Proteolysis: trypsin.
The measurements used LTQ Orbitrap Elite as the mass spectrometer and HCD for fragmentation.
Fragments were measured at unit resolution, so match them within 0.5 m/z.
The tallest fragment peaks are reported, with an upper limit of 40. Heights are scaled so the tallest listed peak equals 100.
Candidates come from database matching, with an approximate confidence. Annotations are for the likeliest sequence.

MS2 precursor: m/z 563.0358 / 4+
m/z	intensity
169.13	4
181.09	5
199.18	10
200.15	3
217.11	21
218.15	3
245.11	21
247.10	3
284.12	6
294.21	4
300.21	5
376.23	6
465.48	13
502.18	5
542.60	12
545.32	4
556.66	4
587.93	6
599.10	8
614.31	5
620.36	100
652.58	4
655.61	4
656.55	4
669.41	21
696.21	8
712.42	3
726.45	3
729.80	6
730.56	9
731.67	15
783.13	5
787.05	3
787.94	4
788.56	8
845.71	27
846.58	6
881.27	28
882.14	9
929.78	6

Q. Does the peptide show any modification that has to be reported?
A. No modifications to list.

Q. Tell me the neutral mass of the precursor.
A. 2248.114 Da. Working: subtract the proton mass 1.00728 from the m/z, then multiply by 4.

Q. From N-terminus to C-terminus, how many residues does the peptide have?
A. A total of 19 residues.

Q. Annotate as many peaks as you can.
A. 620.36: y(16)+++ or y(5)-NH3 | 881.27: y(15)++ | 845.71: y(14)++ | 245.11: b(2) | 669.41: y(17)+++ | 217.11: a(2) | 731.67: y(12)++ | 542.60: b(10)++ | 599.10: b(11)++ | 929.78: y(16)++ | 294.21: y(2) | 787.94: y(13)++ | 652.58: y(10)++

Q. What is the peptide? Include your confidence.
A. DEFPADLASHIRYPETLFK, probability 99%

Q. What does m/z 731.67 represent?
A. The ion y(12)++ gives the peak at m/z 731.67; it corresponds to the last 12 residues (ASHIRYPETLFK), charge 2+.

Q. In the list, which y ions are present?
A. y2, y10, y12, y13, y14, y15, y16 and y17.